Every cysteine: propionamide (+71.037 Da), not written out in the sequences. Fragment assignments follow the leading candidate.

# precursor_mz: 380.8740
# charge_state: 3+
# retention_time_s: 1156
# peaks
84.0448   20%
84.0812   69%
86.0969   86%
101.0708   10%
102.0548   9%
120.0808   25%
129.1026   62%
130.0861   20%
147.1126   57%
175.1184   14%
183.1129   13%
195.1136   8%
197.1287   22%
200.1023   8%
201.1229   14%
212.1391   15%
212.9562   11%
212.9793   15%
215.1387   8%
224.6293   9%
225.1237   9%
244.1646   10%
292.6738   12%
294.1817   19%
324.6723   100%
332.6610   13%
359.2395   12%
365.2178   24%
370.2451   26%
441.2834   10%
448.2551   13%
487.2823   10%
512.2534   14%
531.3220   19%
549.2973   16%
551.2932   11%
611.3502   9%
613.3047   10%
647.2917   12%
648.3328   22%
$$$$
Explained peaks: 147.1126 [y1], 294.1817 [y2], 365.2178 [y3], 183.1129 [y3++], 512.2534 [y4], 613.3047 [y5], 370.2451 [b3], 441.2834 [b4], 129.1026 [y1-H2O], 130.0861 [y1-NH3], 448.2551 [y4-CH4SO], 212.1391 [b4-H2O++], 611.3502 [b6-H2O], 84.0448 [Q-NH3 immonium], 84.0812 [K-NH3 immonium], 86.0969 [L/I immonium], 101.0708 [Q immonium], 120.0808 [F immonium]
Candidate: KIQASTM[+15.9949]AFK - almost certain, 99%
PTMs: oxidation on M7
Bonds covered: 7 of 9
From protein: Transgelin-2 (TAGLN2, Q5E9F5)

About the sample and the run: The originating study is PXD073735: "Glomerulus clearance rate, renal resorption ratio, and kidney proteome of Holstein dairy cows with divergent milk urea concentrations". The sample was prepared from Bos taurus. Recorded for this sample: strain: German Holstein; material: kidney cortex and medulla; medium: total mixed ration, 15% crude protein. Peptides were generated by digestion with trypsin. Measurements were performed with Q Exactive HF as the instrument.